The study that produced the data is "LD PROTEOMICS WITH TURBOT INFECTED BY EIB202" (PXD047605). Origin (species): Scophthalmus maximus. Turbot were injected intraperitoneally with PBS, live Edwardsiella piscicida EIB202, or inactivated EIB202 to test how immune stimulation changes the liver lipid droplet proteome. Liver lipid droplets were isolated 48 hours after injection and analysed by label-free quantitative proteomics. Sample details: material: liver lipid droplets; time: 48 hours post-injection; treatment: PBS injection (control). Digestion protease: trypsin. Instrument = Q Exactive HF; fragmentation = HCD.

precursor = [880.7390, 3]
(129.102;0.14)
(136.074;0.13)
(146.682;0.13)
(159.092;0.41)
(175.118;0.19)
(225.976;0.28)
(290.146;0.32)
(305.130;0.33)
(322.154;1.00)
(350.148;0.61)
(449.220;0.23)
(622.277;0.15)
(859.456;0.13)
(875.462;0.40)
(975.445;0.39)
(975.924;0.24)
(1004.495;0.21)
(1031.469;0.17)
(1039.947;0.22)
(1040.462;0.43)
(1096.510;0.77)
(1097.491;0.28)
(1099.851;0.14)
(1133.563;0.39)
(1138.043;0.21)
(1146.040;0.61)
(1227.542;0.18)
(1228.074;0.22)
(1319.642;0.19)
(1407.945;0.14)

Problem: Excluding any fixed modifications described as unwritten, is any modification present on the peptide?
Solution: The answer is no.

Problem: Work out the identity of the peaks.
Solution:
- 175.118: y1+ +R
- 290.146: y2+ +D
- 875.462: y7+
- 1004.495: y8+ +E
- 1133.563: y9+ +E
- 1319.642: y10+ +W
- 975.445: y15++
- 1039.947: y16++ +E
- 1096.510: y17++ +L
- 1146.040: y18++ +V
- 1227.542: y19++ +Y
- 350.148: b2+ +WY
- 449.220: b3+ +V
- 322.154: a2+
- 136.074: Imm-Y
- 159.092: Imm-W

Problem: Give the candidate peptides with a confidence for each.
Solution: WYVLETNYDHWEEPLFLDDR
Probability correct: 99%

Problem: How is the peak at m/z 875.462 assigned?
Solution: The ion y7+ accounts for m/z 875.462: the last 7 residues (PLFLDDR), charge 1+.